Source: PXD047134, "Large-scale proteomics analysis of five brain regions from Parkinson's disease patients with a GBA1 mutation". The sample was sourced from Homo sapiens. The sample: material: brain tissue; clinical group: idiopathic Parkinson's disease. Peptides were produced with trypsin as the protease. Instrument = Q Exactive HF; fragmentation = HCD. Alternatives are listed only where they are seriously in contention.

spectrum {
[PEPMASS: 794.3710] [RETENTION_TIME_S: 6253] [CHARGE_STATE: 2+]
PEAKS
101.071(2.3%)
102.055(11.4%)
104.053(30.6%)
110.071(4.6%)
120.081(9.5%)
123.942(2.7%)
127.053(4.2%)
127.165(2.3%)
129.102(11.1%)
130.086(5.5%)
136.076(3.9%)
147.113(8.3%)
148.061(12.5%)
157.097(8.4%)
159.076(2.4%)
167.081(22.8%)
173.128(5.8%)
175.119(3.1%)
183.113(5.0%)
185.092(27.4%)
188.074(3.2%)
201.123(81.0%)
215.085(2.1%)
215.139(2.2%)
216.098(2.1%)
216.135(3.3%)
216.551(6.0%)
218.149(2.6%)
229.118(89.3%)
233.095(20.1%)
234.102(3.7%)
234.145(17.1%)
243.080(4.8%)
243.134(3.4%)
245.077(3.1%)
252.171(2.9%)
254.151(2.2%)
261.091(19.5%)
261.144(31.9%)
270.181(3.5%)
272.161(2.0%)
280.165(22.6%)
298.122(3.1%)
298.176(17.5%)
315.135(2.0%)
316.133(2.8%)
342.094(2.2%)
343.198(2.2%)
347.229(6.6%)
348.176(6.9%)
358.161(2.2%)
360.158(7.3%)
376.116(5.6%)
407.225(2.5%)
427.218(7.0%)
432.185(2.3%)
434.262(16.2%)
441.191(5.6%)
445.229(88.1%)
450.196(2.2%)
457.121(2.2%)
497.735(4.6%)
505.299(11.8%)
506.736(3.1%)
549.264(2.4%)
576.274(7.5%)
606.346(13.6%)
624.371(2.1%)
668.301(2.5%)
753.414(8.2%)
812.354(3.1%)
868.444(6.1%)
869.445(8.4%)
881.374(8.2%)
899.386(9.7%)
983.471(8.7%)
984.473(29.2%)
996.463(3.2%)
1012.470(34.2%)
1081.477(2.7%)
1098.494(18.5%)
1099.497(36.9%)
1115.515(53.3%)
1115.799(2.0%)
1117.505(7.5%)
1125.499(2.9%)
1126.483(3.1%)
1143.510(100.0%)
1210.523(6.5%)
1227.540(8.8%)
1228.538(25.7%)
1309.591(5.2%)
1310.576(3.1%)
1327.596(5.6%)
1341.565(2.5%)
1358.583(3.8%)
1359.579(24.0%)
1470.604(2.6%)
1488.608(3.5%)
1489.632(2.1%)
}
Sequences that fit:
- RSYSSSSGSLMPSLE [0.99]
Formula: C65H106N18O26S | Calculated mass: 1586.7246 Da | Error: +1.8 ppm | Matched intensity: 44% | Backbone bonds with an ion: 8 of 14 | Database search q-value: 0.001 | Neutral mass: 1586.727 Da | Residues the ladder does not order: R1-S6, S7-G8
Peak annotations: y1 at 148.06; y2 at 261.14; y3 at 348.18; y4 at 445.23; y5 at 576.27; b6 at 668.30; b8 at 812.35; b9 at 899.39; b9(2+) at 450.20; b10 at 1012.47; b10(2+) at 506.74; b11 at 1143.51; b13 at 1327.60; y2-18 at 243.13; y4-18 at 427.22; b9-18 at 881.37; b9-18(2+) at 441.19; b10-18(2+) at 497.74; b11-18 at 1125.50; b11-17 at 1126.48; b13-18 at 1309.59; b13-17 at 1310.58; a10 at 984.47; a11 at 1115.52; internal PSL-18 at 280.17; internal MPS-18 at 298.12; internal PSL at 298.18; internal MPS at 316.13; Imm-E at 102.06; Imm-M at 104.05; Imm-Y at 136.08